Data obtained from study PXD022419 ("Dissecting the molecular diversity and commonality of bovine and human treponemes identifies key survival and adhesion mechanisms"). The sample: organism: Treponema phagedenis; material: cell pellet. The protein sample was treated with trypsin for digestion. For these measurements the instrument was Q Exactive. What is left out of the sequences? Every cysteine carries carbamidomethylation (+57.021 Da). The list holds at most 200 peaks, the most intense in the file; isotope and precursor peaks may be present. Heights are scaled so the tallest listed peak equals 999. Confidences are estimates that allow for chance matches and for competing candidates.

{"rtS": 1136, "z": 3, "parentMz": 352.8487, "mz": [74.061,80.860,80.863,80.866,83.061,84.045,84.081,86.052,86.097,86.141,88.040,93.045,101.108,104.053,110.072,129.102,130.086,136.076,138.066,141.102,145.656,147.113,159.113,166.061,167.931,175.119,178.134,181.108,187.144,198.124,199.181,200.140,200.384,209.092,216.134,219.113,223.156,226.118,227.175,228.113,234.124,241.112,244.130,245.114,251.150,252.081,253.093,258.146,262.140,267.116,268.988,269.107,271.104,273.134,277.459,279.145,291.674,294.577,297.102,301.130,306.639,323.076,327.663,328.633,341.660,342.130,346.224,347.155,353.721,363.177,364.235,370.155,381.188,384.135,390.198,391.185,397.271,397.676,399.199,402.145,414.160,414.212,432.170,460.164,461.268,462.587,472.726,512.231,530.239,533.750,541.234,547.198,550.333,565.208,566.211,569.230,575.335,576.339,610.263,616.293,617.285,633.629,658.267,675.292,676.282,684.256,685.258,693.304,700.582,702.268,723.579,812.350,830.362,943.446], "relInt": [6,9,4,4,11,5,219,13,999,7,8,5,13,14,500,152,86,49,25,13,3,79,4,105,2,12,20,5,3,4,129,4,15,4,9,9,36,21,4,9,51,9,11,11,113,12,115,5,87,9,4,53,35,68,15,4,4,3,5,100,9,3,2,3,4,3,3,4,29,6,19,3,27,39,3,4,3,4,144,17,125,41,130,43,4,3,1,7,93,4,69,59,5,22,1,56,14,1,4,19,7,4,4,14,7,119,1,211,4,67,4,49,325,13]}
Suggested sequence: IIHYMHDK
Probability correct: 99%
Chemical formula: C48H73N13O12S
Theoretical neutral mass: 1055.5222 Da
Mass error: +1.9 ppm
Bond coverage: 7 of 7
Order taken from the database: none
Peak labels: imm. L/I (86.097); imm. H (110.072); y6 (830.362); imm. K-NH3 (84.081); y5 (693.304); y1-H2O (129.102); y3 (399.199); int. HYM (432.170); a2 (199.181); int. HD (253.093); int. IH (251.150); int. HY (301.130); y4 (530.239); y2 (262.140); y1-NH3 (130.086); y1 (147.113); int. HY-CO (273.134); int. YMHD (547.198); int. HYMH (569.230); int. MH (269.107); imm. Y (136.076); y6-H2O (812.350); int. IHY (414.212); int. MHD (384.135); int. IH-CO (223.156); y3-H2O (381.188); b3 (364.235); y6+++ (277.459); y5-H2O (675.292); imm. M (104.053); imm. K (101.108); y7 (943.446); y2-H2O (244.130); y2-NH3 (245.114); int. MH-CO (241.112); imm. D (88.040); y4-H2O (512.231); y5-NH3 (676.282); y1++ (74.061); b2 (227.175); y5++ (347.155); b3-H2O (346.224)